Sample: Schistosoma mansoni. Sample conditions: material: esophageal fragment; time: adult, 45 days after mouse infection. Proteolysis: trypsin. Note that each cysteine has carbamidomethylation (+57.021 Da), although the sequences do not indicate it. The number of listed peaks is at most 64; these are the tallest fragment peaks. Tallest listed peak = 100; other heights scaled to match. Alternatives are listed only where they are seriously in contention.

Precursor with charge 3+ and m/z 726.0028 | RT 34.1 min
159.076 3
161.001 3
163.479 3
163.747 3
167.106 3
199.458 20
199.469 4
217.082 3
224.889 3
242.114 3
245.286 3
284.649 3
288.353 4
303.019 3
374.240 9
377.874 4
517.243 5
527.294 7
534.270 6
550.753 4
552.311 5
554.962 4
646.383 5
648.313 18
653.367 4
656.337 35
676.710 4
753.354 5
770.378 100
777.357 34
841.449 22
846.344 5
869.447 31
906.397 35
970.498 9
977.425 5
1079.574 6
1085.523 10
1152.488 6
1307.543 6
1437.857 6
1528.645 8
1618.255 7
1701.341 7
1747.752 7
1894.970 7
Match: RQELENVTDNAEENCNLK
Match probability: 99%
Modified residues: only the fixed ones; Precursor mass error: +0.2 ppm; Cleavages seen: 11 of 17
Ions assigned: 374.240 [y3], 534.270 [y4], 648.313 [y5], 777.357 [y6], 906.397 [y7], 1307.543 [y11], 527.294 [b4], 656.337 [b5], 770.378 [b6], 869.447 [b7], 970.498 [b8], 1085.523 [b9], 517.243 [y4-NH3], 753.354 [b6-NH3], 841.449 [a7], 217.082 [internal TD]